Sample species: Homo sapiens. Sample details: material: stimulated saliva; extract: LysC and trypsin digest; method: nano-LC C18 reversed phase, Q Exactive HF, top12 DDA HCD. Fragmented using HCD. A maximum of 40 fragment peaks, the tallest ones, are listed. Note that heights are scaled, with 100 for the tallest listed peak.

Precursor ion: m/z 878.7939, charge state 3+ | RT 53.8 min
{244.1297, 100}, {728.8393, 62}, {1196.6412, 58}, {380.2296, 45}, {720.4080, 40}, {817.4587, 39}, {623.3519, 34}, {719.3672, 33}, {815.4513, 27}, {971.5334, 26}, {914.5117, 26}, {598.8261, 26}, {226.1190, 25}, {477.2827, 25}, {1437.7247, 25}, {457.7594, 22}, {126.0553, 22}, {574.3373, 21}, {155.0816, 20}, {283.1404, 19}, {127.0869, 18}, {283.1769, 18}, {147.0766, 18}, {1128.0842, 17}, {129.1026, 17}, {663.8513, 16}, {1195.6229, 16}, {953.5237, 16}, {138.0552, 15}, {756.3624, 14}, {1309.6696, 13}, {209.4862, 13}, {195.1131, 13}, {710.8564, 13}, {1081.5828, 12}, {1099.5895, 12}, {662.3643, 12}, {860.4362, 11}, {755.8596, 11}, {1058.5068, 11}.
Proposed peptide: PPGQPKNGGQPPPGQPKGPPPPPGQPK selected as M+1
Reliability: 90%
Calculated monoisotopic mass: 2632.3874 Da | Bond coverage: 9 of 26
Peak assignments:
{244.1297, 100} [?], {728.8393, 62} [?], {1196.6412, 58} [?], {380.2296, 45} [internal PKGP], {720.4080, 40} [y7], {817.4587, 39} [y8], {623.3519, 34} [y6], {719.3672, 33} [b15++], {815.4513, 27} [?], {971.5334, 26} [y10], {914.5117, 26} [y9], {598.8261, 26} [?], {226.1190, 25} [?], {477.2827, 25} [internal PKGPP], {1437.7247, 25} [b15], {457.7594, 22} [y9++], {126.0553, 22} [?], {574.3373, 21} [internal PKGPPP], {155.0816, 20} [?], {283.1404, 19} [internal PGQ], {127.0869, 18} [?], {283.1769, 18} [internal PKG], {147.0766, 18} [?], {1128.0842, 17} [?], {129.1026, 17} [y1-H2O], {663.8513, 16} [?], {1195.6229, 16} [b25++], {953.5237, 16} [?], {138.0552, 15} [?], {756.3624, 14} [?], {1309.6696, 13} [b14], {209.4862, 13} [?], {195.1131, 13} [b2], {710.8564, 13} [b15-NH3++], {1081.5828, 12} [?], {1099.5895, 12} [?], {662.3643, 12} [?], {860.4362, 11} [?], {755.8596, 11} [?], {1058.5068, 11} [?].